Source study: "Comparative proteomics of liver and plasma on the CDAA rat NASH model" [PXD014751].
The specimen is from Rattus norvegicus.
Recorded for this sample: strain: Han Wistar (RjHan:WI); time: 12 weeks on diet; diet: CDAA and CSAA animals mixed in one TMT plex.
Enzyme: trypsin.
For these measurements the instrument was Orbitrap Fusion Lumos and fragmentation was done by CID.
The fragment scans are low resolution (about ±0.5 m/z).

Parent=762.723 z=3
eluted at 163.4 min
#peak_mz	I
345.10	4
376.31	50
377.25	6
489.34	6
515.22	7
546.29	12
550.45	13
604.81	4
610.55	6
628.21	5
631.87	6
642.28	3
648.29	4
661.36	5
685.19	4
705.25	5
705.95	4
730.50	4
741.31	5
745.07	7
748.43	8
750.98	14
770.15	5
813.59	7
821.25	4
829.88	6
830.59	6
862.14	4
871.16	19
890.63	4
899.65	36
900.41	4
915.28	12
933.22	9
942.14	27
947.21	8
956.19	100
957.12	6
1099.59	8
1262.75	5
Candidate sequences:
#1 (+229.16)-DELGLNK(+100.02)YM(+15.99)ESDGIK(+229.16)	very likely, 85%
#2 none of these	long shot, 15%
PTMs: a TMT 6/10/11-plex tag on the N-terminus, succinylation on K7, oxidation on M9 and a TMT 6/10/11-plex tag on K15 | Calculated monoisotopic mass: 2285.1503 Da | Matched intensity: 63% | Backbone bonds with an ion: 9 of 14 | Protein match: Carbamoyl-phosphate synthase [ammonia], mitochondrial (Cps1, P07756) | Protein positions: 113-127 | Protein's organism: Rattus norvegicus | Observed mass: 2285.147 Da | Residues the ladder does not order: E2-K7
Annotation:
345.10,b1
376.31,y1
377.25,y1 M+1
489.34,y2
546.29,y3
550.45,b7++
631.87,b8++
661.36,y4
705.25,b9++
730.50,y5-H2O
748.43,y5
871.16,b12++
899.65,b13++
956.19,b14++
1099.59,b7
1262.75,b8